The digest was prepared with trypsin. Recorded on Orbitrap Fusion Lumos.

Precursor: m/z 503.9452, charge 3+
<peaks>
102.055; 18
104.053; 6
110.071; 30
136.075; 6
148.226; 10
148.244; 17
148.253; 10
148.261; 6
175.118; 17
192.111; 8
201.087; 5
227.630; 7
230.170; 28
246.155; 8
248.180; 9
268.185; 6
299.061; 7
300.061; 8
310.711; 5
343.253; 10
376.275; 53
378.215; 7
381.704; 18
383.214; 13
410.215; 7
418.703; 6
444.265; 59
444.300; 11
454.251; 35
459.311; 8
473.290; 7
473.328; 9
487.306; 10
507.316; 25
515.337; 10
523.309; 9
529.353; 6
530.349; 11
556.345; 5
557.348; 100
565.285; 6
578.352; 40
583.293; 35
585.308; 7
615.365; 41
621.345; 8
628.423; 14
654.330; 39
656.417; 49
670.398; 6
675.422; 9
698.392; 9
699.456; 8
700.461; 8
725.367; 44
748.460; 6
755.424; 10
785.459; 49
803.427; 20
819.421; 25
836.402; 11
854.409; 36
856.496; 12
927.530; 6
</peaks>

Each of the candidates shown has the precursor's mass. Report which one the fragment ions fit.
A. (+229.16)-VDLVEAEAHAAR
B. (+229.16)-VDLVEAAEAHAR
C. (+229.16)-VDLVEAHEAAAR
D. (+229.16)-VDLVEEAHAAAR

Best fit: B

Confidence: 99%
Marked peaks: 102.055 imm E; 110.071 imm H; 175.118 y1; 192.111 y3++; 201.087 internal EA; 227.630 y4++; 230.170 intact tag; 246.155 y2; 383.214 y3; 418.703 y8-H2O++; 444.265 b2; 454.251 y4; 529.353 a3; 557.348 b3; 565.285 y5-H2O; 583.293 y5; 628.423 a4; 654.330 y6; 656.417 b4; 725.367 y7; 785.459 b5; 836.402 y8-H2O; 854.409 y8; 856.496 b6; 927.530 b7